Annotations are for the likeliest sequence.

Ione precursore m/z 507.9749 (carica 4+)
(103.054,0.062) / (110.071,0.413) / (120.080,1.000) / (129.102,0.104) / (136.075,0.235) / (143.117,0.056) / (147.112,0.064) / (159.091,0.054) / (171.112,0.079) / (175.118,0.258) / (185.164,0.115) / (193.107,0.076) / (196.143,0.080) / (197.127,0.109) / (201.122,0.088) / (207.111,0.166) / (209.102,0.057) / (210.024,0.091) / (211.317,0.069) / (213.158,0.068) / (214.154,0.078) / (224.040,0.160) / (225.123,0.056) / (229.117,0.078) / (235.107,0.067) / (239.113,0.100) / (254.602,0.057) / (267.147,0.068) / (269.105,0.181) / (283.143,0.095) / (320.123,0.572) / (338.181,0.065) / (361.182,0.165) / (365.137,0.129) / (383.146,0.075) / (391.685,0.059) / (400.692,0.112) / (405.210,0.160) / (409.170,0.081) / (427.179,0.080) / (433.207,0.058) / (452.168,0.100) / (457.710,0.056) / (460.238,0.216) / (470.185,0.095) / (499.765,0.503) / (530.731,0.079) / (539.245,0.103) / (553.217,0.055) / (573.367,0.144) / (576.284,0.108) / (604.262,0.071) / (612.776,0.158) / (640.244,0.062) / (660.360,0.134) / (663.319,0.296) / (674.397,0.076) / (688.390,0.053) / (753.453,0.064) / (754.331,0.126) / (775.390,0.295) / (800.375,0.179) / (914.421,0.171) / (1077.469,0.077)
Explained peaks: y1 +R 175.118, y4 +SQW 576.284, y5 +S 663.319, y6 +H 800.375, y6^2 400.692, y7 +N 914.421, y7^2 457.710, y8 +Y 1077.469, y8^2 539.245, y9^2 +F 612.776, b2 +HM 269.105, b3 +N 383.146, b4 +S 470.185, y6-18^2 391.685, y8-17^2 530.731, y9-17^2 604.262, b3-18 365.137, b4-18 452.168, b5-18 553.217, b6-18 640.244, SF-28 internal 207.111, SF internal 235.107, imm(H) 110.071, imm(F) 120.080, imm(Y) 136.075, imm(W) 159.091
Proposed peptides:
* HMNSTSFFYNHSSQWR - confident
Modified residues: none
Chemical formula: C90H121N27O26S
Monoisotopic mass: 2027.8697 Da
Precursor mass error: +0.4 ppm
Observed mass: 2027.870 Da
Order not fixed by the main ion series: H1-M2, T5-F7, S13-W15

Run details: Protease used: trypsin. The mass spectrometer was Q Exactive HF.